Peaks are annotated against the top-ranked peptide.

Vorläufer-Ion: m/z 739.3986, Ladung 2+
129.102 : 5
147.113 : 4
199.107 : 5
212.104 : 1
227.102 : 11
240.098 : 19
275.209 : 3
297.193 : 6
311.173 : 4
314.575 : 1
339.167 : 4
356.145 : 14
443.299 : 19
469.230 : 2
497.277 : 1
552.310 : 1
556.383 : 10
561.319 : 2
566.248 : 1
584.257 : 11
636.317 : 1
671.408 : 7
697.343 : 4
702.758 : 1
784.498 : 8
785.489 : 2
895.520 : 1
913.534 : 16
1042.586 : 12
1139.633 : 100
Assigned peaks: 147.113 y1 +K; 275.209 y2 +K; 443.299 y4 +PA; 556.383 y5 +L; 671.408 y6 +D; 784.498 y7 +I; 913.534 y8 +E; 1042.586 y9 +E; 1139.633 y10 +P; 240.098 b2 +(-17.03)-QQ; 339.167 b3 +V; 129.102 y1-H2O; 895.520 y8-H2O; 561.319 y10-H2O(2+); 212.104 a2; 311.173 a3; 199.107 int. PE-CO; 227.102 int. PE; 297.193 int. PAK; 356.145 int. PEE; 469.230 int. PEEI; 584.257 int. PEEID; 697.343 int. PEEIDL
Sequence: (-17.03)-QQVPEEIDLPAKK
Certainty: near certain, 99%
Elemental formula: C66H108N16O22 | Error: +0.2 ppm | Cleavages seen: 10 of 12 | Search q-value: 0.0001 | Protein match: WD repeat-containing protein 74-like (LOC113507915, A0A7E5X0H2) | Observed mass: 1476.783 Da

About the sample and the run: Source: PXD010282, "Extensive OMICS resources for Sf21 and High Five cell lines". The study's record names Spodoptera frugiperda and Trichoplusia ni. The sample: strain: High Five; material: cells; extract: tryptic peptides, high pH reversed-phase prefractionated; method: MaxQuant Andromeda peak list, HCD FTMS. Digestion of the proteins employed trypsin. Fragment peaks have been charge-reduced to 1+ wherever their charge could be determined.